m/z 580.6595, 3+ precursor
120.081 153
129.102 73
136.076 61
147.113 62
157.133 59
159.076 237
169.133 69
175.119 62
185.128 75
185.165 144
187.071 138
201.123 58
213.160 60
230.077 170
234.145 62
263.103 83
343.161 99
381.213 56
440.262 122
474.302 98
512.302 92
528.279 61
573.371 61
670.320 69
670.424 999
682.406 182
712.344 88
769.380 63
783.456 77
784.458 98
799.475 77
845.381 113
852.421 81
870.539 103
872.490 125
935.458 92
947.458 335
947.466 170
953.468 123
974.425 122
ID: LAGQDANVTTVPVSVLR (0.99)
Chemical formula: C75H130N22O25 | Precursor mass error: -0.6 ppm | Explained intensity: 35% | Bond coverage: 8 of 16 | Stretches of unproven order: L1-A2, G3-N7, T10-V11, S14-L16
Labelled peaks:
670.424	y6
953.468	b10-H2O
870.539	y8
474.302	y4
852.421	b9-H2O
185.128	b2
670.320	b7
769.380	b8
175.119	y1
573.371	y5
157.133	a2

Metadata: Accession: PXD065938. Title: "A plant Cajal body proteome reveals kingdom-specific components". The biological source of the sample is Nicotiana benthamiana. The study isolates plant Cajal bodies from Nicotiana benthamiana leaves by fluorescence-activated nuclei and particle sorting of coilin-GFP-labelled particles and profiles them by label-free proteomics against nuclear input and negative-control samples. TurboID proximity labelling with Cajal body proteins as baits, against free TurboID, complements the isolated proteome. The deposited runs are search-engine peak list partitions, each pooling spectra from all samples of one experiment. Sample details: material: leaf nuclear fractions and isolated Cajal bodies; extract: fluorescence-activated sorted nuclei and particles, crosslink reversed; method: label-free, Orbitrap Exploris 480, top20 HCD; pooled peak list. Cleavage enzyme: trypsin. Processing: isotope clusters collapsed and converted to charge 1; other peaks left as measured.